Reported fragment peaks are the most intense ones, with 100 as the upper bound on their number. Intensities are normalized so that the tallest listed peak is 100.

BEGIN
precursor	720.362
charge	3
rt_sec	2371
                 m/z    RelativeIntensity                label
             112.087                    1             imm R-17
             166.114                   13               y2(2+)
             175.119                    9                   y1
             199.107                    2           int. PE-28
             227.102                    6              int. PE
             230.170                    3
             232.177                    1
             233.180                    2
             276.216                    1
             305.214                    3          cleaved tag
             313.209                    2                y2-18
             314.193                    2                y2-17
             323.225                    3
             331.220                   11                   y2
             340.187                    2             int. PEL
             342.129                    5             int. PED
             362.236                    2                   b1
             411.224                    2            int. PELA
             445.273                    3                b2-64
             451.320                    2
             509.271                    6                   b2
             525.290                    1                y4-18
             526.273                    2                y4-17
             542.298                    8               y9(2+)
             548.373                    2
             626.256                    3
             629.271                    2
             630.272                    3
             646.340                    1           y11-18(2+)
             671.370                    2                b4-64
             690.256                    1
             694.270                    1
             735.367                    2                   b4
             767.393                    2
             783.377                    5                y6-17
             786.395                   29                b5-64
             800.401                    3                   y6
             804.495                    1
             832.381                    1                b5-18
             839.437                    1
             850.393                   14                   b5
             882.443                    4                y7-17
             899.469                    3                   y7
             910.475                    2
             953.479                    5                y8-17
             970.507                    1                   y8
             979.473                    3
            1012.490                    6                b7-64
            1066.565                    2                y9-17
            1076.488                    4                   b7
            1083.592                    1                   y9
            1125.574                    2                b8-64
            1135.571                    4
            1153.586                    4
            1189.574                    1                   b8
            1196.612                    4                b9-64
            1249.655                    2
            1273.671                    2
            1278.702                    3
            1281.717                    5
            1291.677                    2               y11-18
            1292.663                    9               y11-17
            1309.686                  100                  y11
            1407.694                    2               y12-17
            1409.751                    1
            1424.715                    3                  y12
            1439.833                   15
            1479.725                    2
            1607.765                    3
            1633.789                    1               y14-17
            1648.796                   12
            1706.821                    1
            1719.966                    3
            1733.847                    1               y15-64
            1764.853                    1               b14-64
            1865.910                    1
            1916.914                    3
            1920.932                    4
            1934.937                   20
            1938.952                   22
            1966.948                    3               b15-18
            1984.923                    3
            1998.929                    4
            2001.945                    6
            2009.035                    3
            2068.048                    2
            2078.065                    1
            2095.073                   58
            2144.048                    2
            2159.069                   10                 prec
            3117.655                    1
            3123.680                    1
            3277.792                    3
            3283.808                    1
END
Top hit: (tmtpro)-GM(ox)PEDPELAVQEPDRR (0.99)
Mods: a TMTpro tag on the N-terminus and oxidation on M2 | Molecular formula: C84[13C]7H148N24[15N]2O32S | Monoisotopic mass: 2158.0649 Da | Bonds covered: 10 of 15 | Species: Rattus norvegicus | Precursor neutral mass: 2158.064 Da

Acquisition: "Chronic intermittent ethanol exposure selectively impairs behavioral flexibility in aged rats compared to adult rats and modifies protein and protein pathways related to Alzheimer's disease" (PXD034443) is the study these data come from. Sample from Rattus norvegicus. Proteolysis was carried out with trypsin. Tandem mass spectra were obtained on Q Exactive HF.